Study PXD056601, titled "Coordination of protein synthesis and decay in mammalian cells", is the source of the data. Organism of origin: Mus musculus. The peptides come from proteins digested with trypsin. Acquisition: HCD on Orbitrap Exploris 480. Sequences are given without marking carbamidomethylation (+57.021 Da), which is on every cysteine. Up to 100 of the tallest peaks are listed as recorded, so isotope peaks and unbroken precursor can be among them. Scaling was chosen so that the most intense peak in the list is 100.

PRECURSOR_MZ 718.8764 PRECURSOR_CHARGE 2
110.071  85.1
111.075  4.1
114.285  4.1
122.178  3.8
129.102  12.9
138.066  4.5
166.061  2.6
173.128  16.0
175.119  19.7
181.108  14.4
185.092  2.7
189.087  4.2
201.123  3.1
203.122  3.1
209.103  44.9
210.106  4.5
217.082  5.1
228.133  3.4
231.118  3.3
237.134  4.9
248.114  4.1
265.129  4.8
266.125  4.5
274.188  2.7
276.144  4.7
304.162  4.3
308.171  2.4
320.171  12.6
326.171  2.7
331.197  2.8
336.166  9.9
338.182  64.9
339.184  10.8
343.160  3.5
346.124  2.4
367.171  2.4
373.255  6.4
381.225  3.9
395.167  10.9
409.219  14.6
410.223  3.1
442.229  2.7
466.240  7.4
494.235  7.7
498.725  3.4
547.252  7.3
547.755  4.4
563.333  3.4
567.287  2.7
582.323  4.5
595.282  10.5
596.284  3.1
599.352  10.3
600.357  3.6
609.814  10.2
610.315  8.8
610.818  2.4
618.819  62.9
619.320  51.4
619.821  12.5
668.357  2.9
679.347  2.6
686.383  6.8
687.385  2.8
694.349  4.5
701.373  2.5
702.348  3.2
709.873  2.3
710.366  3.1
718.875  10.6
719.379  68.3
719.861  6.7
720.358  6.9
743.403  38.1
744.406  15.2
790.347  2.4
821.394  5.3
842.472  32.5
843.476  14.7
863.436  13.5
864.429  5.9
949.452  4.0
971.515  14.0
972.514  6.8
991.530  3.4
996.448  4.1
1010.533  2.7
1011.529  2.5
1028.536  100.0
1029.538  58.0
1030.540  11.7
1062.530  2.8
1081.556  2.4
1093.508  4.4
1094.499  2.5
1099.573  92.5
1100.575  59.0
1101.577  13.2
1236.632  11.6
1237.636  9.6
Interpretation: TVHAGEVGSPEVVR (firm)
Formula: C61H101N19O21
Theoretical neutral mass: 1435.7419 Da
Backbone bonds with an ion: 12 of 13
Organism: Mus musculus
Precursor neutral mass: 1435.738 Da
Order not shown by the fragments: P10-E11
Matched peaks: imm(H) = 110.071 | imm(H) iso1 = 111.075 | a2 = 173.128 | y1 = 175.119 | internal HA-28 = 181.108 | internal SP = 185.092 | b2 = 201.123 | internal HA = 209.103 | internal HA iso1 = 210.106 | internal VH = 237.134 | internal HAG = 266.125 | y2 = 274.188 | internal VHA = 308.171 | b3-18 = 320.171 | internal PEV = 326.171 | b3 = 338.182 | b3 iso1 = 339.184 | internal GEVG = 343.160 | y3 = 373.255 | a4 = 381.225 | internal HAGE = 395.167 | b4 = 409.219 | b4 iso1 = 410.223 | b5 = 466.240 | a6 = 567.287 | y5-17 = 582.323 | b6 = 595.282 | b6 iso1 = 596.284 | y5 = 599.352 | y5 iso1 = 600.357 | y12-18^2 = 609.814 | y12-18^2 iso1 = 610.315 | y12-18^2 iso2 = 610.818 | y12^2 = 618.819 | y12^2 iso1 = 619.320 | y12^2 iso2 = 619.821 | y13^2 = 668.357 | y6 = 686.383 | y6 iso1 = 687.385 | b7 = 694.349 | precursor-18^2 = 709.873 | precursor-17^2 = 710.366 | precursor^2 = 718.875 | y7 = 743.403 | y7 iso1 = 744.406 | y8 = 842.472 | y8 iso1 = 843.476 | y9 = 971.515 | y9 iso1 = 972.514 | y10-18 = 1010.533 | y10-18 iso1 = 1011.529 | y10 = 1028.536 | y10 iso1 = 1029.538 | y10 iso2 = 1030.540 | y11-18 = 1081.556 | y11 = 1099.573 | y11 iso1 = 1100.575 | y11 iso2 = 1101.577 | y12 = 1236.632 | y12 iso1 = 1237.636